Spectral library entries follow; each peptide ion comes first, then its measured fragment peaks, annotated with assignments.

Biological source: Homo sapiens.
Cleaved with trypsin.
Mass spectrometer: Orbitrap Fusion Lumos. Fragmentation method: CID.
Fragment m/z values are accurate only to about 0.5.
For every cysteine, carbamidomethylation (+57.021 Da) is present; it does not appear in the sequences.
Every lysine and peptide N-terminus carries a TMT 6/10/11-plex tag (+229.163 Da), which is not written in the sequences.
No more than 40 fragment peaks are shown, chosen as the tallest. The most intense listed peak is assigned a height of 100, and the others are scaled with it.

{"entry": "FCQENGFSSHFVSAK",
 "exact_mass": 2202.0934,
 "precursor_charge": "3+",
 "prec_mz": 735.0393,
 "peak_list": {"376.32": [15, "y1"], "447.34": [21, "y2"], "459.22": 9, "459.85": 8, "534.42": [99, "y3"], "535.39": [28, "y3 M+1"], "633.50": [100, "y4"], "634.47": [40, "y4 M+1"], "689.67": 13, "698.74": 61, "703.60": [77, "b10-H2O^2"], "704.35": 8, "712.72": [75, "b10^2"], "713.69": 17, "717.54": 9, "723.55": 12, "772.27": 37, "777.63": 12, "780.54": [59, "y5"], "781.52": [39, "y5 M+1"], "785.76": [14, "b11^2"], "786.37": 93, "794.44": [9, "b4"], "821.79": 16, "835.37": [14, "b12^2"], "836.00": 83, "870.37": 19, "879.29": [21, "b13^2"], "905.79": 14, "914.69": [13, "b14^2"], "966.40": 9, "1023.78": 15, "1024.76": 14, "1025.50": 8, "1113.56": 9, "1199.63": [12, "b8"], "1200.59": 14, "1269.63": [9, "b9-NH3"], "1286.62": [20, "b9"], "1287.60": 28}}
Probability correct: 99%